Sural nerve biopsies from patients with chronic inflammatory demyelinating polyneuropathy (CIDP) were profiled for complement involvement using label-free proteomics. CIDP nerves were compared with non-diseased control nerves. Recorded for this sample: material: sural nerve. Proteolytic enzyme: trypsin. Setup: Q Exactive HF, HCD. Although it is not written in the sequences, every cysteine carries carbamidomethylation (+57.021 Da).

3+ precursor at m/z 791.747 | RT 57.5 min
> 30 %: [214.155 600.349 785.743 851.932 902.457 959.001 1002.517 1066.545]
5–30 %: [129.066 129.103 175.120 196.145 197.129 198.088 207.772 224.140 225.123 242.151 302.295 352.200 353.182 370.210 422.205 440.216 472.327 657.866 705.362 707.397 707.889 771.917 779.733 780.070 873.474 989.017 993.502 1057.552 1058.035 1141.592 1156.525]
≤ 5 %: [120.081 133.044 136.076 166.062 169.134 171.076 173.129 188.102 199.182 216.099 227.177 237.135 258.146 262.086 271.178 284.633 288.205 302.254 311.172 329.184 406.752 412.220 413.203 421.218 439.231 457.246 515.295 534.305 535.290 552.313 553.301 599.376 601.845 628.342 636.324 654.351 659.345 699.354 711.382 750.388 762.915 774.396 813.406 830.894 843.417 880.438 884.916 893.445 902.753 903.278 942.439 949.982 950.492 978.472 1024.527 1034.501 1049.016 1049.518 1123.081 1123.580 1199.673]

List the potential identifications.
QIQSLTCEVDGLRGTNEALLR
Posterior probability: 99%

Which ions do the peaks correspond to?
133.044: immonium C(cam), 175.120: y1, 188.102: int QS-CO, 198.088: int QS-H2O, 199.182: int LL-CO, 214.155: a2, 216.099: int QS, 224.140: b2-H2O, 225.123: b2-NH3, 227.177: int LL, 242.151: b2, 262.086: int TC, 271.178: y2-NH3, 288.205: y2, 311.172: int IQS-H2O, 329.184: int IQS, 352.200: b3-H2O, 353.182: b3-NH3, 370.210: b3, 439.231: b4-H2O, 440.216: b4-NH3, 457.246: b4, 472.327: y4, 515.295: y9^2+, 552.313: b5-H2O, 553.301: b5-NH3, 600.349: y11^2+, 654.351: b6-NH3, 657.866: y12^2+, 707.397: y13^2+, 762.915: y14-H2O^2+, 771.917: y14^2+, 785.743: precursor-H2O^3+, 843.417: y15-NH3^2+, 851.932: y15^2+, 873.474: y8, 893.445: y16-H2O^2+, 902.457: y16^2+, 942.439: b8-H2O, 950.492: y17-NH3^2+, 959.001: y17^2+, 978.472: b18-NH3^2+, 993.502: y18-H2O^2+, 1002.517: y18^2+, 1058.035: y19-NH3^2+, 1066.545: y19^2+, 1123.081: y20^2+, 1123.580: y20^2+ isotope, 1156.525: b10-H2O

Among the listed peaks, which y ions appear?
y1, y2, y4, y8, y9, y11, y12, y13, y14, y15, y16, y17, y18, y19 and y20.

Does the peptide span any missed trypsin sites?
Uncut after R13; total 1.